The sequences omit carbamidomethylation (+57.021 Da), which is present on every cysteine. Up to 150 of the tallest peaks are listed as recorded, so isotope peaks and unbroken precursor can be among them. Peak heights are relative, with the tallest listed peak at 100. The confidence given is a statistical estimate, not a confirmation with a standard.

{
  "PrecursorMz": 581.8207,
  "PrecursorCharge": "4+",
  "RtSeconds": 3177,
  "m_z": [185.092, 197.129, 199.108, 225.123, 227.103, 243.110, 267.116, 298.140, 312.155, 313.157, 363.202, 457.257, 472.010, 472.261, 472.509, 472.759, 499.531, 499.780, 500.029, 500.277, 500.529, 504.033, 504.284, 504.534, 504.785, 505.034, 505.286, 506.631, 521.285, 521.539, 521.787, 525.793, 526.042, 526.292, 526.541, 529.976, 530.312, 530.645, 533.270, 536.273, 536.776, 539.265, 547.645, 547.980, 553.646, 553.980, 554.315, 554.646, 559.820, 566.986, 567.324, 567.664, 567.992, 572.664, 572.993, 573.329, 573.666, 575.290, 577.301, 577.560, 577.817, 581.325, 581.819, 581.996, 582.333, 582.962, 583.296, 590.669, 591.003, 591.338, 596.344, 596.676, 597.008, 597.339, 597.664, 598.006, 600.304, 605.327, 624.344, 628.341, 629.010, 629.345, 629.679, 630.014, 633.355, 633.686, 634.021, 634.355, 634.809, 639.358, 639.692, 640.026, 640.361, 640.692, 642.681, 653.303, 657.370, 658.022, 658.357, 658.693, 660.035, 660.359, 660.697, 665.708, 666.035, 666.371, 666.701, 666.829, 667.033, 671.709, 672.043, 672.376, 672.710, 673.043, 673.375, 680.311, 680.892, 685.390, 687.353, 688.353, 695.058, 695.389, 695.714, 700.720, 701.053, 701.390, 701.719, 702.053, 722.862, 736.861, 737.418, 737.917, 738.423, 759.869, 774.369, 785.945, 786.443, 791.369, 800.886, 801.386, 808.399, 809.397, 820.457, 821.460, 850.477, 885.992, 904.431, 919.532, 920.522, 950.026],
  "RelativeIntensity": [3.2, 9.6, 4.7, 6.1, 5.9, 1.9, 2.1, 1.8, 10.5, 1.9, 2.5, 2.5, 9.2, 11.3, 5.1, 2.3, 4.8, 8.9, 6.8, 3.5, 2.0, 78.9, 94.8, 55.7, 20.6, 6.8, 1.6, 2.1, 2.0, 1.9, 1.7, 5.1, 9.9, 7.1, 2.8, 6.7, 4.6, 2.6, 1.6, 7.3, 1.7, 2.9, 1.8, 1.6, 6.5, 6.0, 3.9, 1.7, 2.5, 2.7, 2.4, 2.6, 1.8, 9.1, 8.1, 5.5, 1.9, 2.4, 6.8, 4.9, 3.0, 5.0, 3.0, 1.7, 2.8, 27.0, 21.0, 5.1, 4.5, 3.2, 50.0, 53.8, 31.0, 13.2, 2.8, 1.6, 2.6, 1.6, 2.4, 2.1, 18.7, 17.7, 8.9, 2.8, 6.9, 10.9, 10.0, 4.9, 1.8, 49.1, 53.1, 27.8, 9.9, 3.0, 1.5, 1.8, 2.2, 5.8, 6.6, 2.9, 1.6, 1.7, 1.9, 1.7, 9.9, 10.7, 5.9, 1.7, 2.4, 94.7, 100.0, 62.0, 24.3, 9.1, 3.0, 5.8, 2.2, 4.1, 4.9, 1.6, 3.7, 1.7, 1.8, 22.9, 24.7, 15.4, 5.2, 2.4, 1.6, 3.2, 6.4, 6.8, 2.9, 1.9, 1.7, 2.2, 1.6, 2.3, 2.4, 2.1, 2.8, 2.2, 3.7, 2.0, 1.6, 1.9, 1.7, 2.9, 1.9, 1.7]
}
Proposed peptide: [-17.0265]-QLSPEAQARINARLQQYRAK
Estimated probability: 90%
Competing matches: -
Chemical formula: C100H166N34O30
Error: +1.2 ppm
Protein's organism: Homo sapiens
Precursor neutral mass: 2323.254 Da
Assigned peaks: 197.129 a2; 225.123 b2; 298.140 PEA internal; 312.155 b3; 313.157 b3 isotope; 504.033 y17^4; 504.284 y17^4 isotope; 504.534 y17^4 2nd isotope; 504.785 y17^4 3rd isotope; 525.793 y18^4; 526.042 y18^4 isotope; 526.292 y18^4 2nd isotope; 526.541 y18^4 3rd isotope; 529.976 y13^3; 530.312 y13^3 isotope; 530.645 y13^3 2nd isotope; 533.270 LQQY internal; 572.664 y14^3; 577.560 precursor-17^4; 577.817 precursor-17^4 isotope; 581.819 precursor^4; 596.344 y15^3; 596.676 y15^3 isotope; 597.008 y15^3 2nd isotope; 597.339 y15^3 3rd isotope; 639.358 y16^3; 639.692 y16^3 isotope; 640.026 y16^3 2nd isotope; 640.361 y16^3 3rd isotope; 671.709 y17^3; 672.043 y17^3 isotope; 672.376 y17^3 2nd isotope; 672.710 y17^3 3rd isotope; 680.892 y11^2; 700.720 y18^3; 701.053 y18^3 isotope; 701.390 y18^3 2nd isotope; 701.719 y18^3 3rd isotope; 785.945 y13-17^2; 786.443 y13-17^2 isotope; 950.026 y16-17^2

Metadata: This one is from Homo sapiens. Sample conditions: strain: U2OS; treatment: untreated; time: 0 h; extract: His10-SUMO-2 conjugate purification (denaturing). The protease used was trypsin. Fragmentation | HCD.